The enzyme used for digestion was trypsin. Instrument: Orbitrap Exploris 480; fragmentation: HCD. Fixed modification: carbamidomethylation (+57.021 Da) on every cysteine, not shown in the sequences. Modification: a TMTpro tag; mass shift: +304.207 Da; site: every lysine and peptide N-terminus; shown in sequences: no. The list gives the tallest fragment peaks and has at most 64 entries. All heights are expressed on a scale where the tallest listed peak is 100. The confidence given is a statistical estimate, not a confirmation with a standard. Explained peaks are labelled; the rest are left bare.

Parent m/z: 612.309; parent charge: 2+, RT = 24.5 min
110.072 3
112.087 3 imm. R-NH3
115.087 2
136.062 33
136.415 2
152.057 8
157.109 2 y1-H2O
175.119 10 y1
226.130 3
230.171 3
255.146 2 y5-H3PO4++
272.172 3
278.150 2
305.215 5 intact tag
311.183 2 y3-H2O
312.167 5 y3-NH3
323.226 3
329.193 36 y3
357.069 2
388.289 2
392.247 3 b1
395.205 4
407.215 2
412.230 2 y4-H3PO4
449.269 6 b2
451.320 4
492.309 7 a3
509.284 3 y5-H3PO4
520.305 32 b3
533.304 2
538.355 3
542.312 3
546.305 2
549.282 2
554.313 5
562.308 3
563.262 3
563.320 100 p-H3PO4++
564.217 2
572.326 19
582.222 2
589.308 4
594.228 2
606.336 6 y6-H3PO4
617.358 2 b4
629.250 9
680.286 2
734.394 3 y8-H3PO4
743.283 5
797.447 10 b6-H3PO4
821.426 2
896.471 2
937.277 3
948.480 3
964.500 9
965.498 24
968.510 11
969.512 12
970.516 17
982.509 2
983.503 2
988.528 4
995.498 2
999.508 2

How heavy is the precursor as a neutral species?
Take the m/z, subtract 1.00728, multiply what remains by 2, and you get 1222.603 Da.

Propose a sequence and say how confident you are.
SGAPPT(+79.97)PGR (confidence 0.99)

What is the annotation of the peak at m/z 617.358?
The peak at m/z 617.358 belongs to b4, i.e. the first 4 residues (SGAP), charge 1+.